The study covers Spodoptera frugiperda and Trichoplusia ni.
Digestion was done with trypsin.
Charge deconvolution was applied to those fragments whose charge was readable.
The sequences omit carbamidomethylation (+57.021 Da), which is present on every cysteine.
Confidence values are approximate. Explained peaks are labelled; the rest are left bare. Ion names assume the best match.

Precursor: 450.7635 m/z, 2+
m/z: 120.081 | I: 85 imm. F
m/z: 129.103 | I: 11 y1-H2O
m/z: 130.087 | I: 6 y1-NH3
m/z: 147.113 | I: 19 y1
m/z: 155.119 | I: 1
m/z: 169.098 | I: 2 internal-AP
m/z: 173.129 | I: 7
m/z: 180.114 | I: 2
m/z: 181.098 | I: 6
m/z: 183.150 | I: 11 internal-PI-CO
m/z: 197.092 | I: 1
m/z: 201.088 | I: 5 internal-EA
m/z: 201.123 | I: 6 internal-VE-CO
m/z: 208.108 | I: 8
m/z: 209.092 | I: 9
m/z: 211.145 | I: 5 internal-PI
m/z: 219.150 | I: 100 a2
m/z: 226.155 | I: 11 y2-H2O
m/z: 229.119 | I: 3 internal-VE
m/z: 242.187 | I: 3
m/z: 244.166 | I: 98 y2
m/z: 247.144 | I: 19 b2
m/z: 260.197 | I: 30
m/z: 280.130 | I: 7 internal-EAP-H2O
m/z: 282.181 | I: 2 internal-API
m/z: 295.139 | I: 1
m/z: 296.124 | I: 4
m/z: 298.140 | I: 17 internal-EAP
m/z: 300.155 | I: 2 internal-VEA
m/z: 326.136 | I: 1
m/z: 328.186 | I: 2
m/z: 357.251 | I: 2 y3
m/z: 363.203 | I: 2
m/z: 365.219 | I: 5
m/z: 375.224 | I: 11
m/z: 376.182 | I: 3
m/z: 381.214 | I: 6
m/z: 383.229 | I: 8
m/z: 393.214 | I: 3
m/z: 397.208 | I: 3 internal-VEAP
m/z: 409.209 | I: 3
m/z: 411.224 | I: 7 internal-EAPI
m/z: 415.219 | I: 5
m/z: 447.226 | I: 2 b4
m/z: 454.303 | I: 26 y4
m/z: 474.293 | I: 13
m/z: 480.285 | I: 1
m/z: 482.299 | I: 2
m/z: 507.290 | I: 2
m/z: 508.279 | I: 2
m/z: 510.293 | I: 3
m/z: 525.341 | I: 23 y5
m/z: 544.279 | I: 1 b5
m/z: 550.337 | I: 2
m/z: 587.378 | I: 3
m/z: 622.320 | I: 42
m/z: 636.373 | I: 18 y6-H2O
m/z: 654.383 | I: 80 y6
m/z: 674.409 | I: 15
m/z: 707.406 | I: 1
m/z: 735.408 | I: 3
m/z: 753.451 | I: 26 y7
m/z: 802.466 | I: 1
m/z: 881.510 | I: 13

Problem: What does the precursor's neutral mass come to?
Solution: Evaluating 2 × (m/z − 1.00728) gives 899.512 Da.

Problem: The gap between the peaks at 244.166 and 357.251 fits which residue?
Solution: The gap comes to 113.085. The residue that fits is leucine or isoleucine (L/I), residue mass 113.084.

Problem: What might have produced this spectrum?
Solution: FVEAPIPK
Estimated probability: 99%

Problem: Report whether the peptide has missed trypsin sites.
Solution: Missed sites: 0.